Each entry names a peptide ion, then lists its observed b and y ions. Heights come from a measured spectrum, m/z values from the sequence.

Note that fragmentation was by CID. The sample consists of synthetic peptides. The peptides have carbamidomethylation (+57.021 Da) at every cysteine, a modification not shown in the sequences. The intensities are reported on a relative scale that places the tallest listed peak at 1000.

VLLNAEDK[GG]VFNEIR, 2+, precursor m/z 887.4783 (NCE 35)
[288.203:150] y2+
[326.244:20] b3+
[417.246:120] y3+
[440.287:40] b4+
[510.285:40] y7++
[511.324:70] b5+
[531.289:400] y4+
[622.338:20] b10++
[632.320:10] y9++
[640.366:50] b6+
[667.839:110] y10++
[678.357:1000] y5+
[679.359:180] b11++
[724.860:360] y11++
[755.393:110] b7+
[777.425:460] y6+
[781.402:550] y12++
[837.944:100] y13++
[997.531:120] b8+
[1019.563:330] y7+
[1096.600:270] b9+
[1134.590:400] y8+
[1243.668:140] b10+
[1263.633:360] y9+
[1334.670:270] y10+
[1357.711:60] b11+
[1448.713:150] y11+
[1486.754:70] b12+
[1561.797:50] y12+
[1599.838:90] b13+

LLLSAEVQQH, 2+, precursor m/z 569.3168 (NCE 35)
[227.175:500] b2+
[284.135:50] y2+
[340.259:220] b3+
[356.175:30] y6++
[399.691:50] y7++
[412.194:240] y3+
[427.292:160] b4+
[456.233:910] y8++
[498.329:240] b5+
[511.262:720] y4+
[512.775:270] y9++
[627.371:160] b6+
[640.305:600] y5+
[711.342:510] y6+
[726.440:220] b7+
[798.374:1000] y7+
[854.498:70] b8+
[911.458:860] y8+
[982.557:50] b9+
[1024.542:20] y9+

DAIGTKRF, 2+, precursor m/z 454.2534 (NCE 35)
[166.086:159] y1+
[187.071:134] b2+
[276.169:12] y4++
[300.155:73] b3+
[304.679:110] y5++
[322.187:85] y2+
[357.177:49] b4+
[361.221:573] y6++
[371.714:268] b7++
[396.740:646] y7++
[450.282:12] y3+
[551.330:122] y4+
[608.352:1000] y5+
[721.436:98] y6+
[742.421:61] b7+

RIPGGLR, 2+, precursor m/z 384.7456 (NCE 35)
[175.119:580] y1+
[201.627:30] y4++
[212.637:60] b4++
[241.148:10] b5++
[250.153:100] y5++
[270.192:310] b2+
[288.203:50] y2+
[297.690:150] b6++
[306.695:60] y6++
[345.224:80] y3+
[367.245:300] b3+
[402.246:90] y4+
[424.267:50] b4+
[481.288:280] b5+
[499.299:1000] y5+
[594.372:640] b6+
[612.383:450] y6+

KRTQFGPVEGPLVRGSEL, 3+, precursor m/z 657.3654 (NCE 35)
[285.203:20] b2+
[359.703:70] b6++
[386.251:20] b3+
[387.229:20] y7++
[405.198:10] y4+
[408.230:100] b7++
[435.756:390] y8++
[457.764:440] b8++
[464.267:130] y9++
[514.310:120] b4+
[522.285:840] b9++
[528.788:60] y10++
[550.796:690] b10++
[561.299:260] y5+
[599.322:70] b11++
[626.848:250] y12++
[660.367:50] y6+
[661.378:90] b5+
[705.399:180] b13++
[718.399:390] b6+
[728.893:20] y14++
[773.452:150] y7+
[783.449:170] b14++
[811.960:10] b15++
[815.452:20] b7+
[843.446:20] y16++
[855.476:90] b16++
[870.504:830] y8+
[914.521:180] b8+
[919.997:430] b17++
[921.497:220] y17++
[927.526:1000] y9+
[1043.563:190] b9+
[1056.568:530] y10+
[1100.585:190] b10+
[1155.637:50] y11+
[1252.690:20] y12+

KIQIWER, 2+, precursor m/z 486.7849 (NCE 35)
[175.119:110] y1+
[242.186:100] b2+
[304.162:50] y2+
[335.208:20] b5++
[370.245:40] b3+
[422.737:30] y6++
[490.241:80] y3+
[603.325:370] y4+
[669.408:20] b5+
[731.383:1000] y5+
[798.451:100] b6+
[844.468:650] y6+

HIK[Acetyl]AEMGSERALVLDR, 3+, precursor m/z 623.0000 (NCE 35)
[251.150:80] b2+
[403.230:90] y3+
[421.256:50] b3+
[448.718:30] b8++
[492.293:20] b4+
[502.298:30] y4+
[529.801:50] y9++
[558.312:20] y10++
[591.290:30] b10++
[615.382:20] y5+
[683.351:20] b12++
[686.420:20] y6+
[688.354:50] y12++
[723.872:210] y13++
[732.885:40] b13++
[752.376:10] b6+
[789.427:20] b14++
[809.397:1000] b7+
[846.941:210] b15++
[865.467:290] y15++

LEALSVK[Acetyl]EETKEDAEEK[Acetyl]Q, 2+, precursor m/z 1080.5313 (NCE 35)
[314.171:20] b3+
[317.182:70] y2+
[427.255:20] b4+
[446.225:130] y3+
[514.287:20] b5+
[571.801:20] b10++
[575.267:170] y4+
[613.356:50] b6+
[624.783:20] y10++
[646.304:110] y5+
[689.304:40] y11++
[700.369:20] b12++
[761.331:110] y6+
[774.357:50] y12++
[783.461:60] b7+
[793.401:60] b14++
[857.923:190] b15++
[867.407:30] y14++
[890.374:410] y7+
[922.444:160] b16++
[923.949:60] y15++
[959.468:60] y16++
[1007.497:750] b17++
[1018.469:240] y8+
[1041.546:30] b9+
[1119.516:110] y9+
[1142.594:110] b10+
[1248.559:120] y10+
[1270.689:530] b11+
[1377.602:150] y11+
[1399.731:530] b12+
[1514.758:440] b13+
[1547.707:260] y12+
[1585.796:540] b14+
[1646.776:30] y13+
[1714.838:1000] b15+
[1733.808:30] y14+
[1843.881:640] b16+

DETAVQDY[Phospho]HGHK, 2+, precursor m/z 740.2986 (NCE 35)
[245.077:120] b2+
[284.172:60] y2+
[341.193:120] y3+
[346.124:150] b3+
[417.162:290] b4+
[478.252:150] y4+
[482.687:20] y7++
[516.230:330] b5+
[532.221:300] y8++
[567.740:480] y9++
[618.264:1000] y10++
[644.289:90] b6+
[667.246:460] b11++
[682.785:470] y11++
[721.282:610] y5+
[759.316:100] b7+
[836.309:640] y6+
[964.367:220] y7+
[1002.345:30] b8+
[1063.436:560] y8+
[1134.473:150] y9+
[1139.404:150] b9+
[1196.426:80] b10+
[1235.521:40] y10+
[1333.484:140] b11+